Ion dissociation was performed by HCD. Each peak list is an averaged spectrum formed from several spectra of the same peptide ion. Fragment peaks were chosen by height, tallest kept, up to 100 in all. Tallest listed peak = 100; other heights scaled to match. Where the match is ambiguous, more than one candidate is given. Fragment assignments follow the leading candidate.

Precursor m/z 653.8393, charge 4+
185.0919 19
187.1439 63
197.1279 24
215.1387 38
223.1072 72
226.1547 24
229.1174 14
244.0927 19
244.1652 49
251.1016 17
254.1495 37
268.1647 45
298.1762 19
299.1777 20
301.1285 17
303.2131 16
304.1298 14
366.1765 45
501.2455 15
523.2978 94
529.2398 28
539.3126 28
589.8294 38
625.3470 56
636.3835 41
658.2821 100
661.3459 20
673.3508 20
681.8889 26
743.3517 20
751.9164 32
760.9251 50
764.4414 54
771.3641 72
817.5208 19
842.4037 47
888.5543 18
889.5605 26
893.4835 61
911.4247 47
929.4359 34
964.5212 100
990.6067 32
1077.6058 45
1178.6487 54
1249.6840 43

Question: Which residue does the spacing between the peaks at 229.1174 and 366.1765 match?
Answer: Here the gap is 137.0591, a match for histidine (H) with its residue mass of 137.0589.

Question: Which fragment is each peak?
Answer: 303.21 is y2, 523.30 is y4, 636.38 is y5, 764.44 is y6, 893.48 is y7, 964.52 is y8, 1077.61 is y9, 1178.65 is y10, 589.83 is y10++, 1249.68 is y11, 625.35 is y11++, 681.89 is y12++, 760.93 is y14++, 229.12 is b2, 366.18 is b3, 529.24 is b4, 658.28 is b5, 771.36 is b6, 842.40 is b7, 929.44 is b8, 751.92 is y14-H2O++, 911.42 is b8-H2O, 501.25 is a4, 187.14 is int. TL-CO, 197.13 is int. TL-H2O, 215.14 is int. TL, 223.11 is int. SY-CO, 251.10 is int. SY, 301.13 is int. HY

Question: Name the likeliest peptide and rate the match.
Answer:
1) VEHYEIASYGTLATLAEQLGYRK, probability 99%

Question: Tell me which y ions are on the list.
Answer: y2, y4, y5, y6, y7, y8, y9, y10, y11, y12 and y14.

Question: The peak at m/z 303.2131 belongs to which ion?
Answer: That peak, m/z 303.2131, is y2: the last 2 residues (RK), charge 1+.

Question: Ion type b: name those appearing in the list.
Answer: b2, b3, b4, b5, b6, b7 and b8.

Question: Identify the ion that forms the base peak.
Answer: The peak at m/z 658.2821 belongs to b5, i.e. the first 5 residues (VEHYE), charge 1+.